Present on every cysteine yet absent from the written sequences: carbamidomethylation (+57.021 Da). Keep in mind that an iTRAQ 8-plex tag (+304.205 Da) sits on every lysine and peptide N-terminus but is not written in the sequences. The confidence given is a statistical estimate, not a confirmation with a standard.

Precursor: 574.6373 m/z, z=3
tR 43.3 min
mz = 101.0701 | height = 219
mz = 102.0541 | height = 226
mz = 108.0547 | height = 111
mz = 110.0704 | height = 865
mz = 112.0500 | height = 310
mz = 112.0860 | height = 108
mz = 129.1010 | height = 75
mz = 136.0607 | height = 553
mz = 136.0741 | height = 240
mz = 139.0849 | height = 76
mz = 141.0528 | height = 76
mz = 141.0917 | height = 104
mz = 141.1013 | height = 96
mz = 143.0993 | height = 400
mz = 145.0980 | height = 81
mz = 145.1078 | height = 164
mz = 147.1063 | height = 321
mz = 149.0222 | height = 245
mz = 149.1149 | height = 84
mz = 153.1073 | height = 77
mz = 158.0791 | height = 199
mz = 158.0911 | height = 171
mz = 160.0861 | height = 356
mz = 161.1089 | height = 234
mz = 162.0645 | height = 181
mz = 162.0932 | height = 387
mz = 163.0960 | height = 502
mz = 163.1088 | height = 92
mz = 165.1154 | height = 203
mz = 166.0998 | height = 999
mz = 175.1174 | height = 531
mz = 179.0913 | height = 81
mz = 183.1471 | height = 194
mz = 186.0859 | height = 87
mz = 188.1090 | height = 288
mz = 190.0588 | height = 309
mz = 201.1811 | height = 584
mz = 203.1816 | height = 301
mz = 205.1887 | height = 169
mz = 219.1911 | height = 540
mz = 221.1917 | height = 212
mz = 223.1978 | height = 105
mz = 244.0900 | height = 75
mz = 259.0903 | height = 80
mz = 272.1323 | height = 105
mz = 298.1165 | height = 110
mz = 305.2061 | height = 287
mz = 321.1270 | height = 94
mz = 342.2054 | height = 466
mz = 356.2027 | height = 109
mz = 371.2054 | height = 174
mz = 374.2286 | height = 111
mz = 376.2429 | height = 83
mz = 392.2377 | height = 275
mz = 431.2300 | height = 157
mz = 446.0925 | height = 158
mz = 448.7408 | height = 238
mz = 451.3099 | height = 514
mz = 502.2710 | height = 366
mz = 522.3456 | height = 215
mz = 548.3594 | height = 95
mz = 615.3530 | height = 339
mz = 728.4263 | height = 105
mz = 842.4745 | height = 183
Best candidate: SIS(ph)HANLLAAANR
Assignment confidence: 98%
Other possibilities: none
Molecular formula: C63[13C]7H121N23[15N]O24P
Calculated mass: 1720.8928 Da
Explained intensity: 23%
Precursor neutral mass: 1720.890 Da
Assignments: immonium H at 110.0704; immonium R-NH3 at 112.0860; y_1-NH3 at 158.0911; y_1 at 175.1174; y_2-NH3 at 272.1323; b_4-H3PO4(2+) at 356.2027; b_1 at 392.2377; y_4 at 431.2300; b_6-H3PO4(2+) at 448.7408; y_5 at 502.2710; y_6 at 615.3530; y_7 at 728.4263; y_8 at 842.4745

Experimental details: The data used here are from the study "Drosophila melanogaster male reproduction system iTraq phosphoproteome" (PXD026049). Species: Drosophila melanogaster. The study asks how Wolbachia (wMel) infection changes the phosphoproteome of the male reproductive system of Drosophila melanogaster, in relation to spermatogenesis. Male reproductive systems from Wolbachia-infected flies and uninfected (Wolbachia-free) flies were compared in three biological replicates each using iTRAQ labelling and phosphopeptide enrichment. Proteins were cut into peptides with trypsin. Spectra were recorded on Q Exactive HF using HCD fragmentation.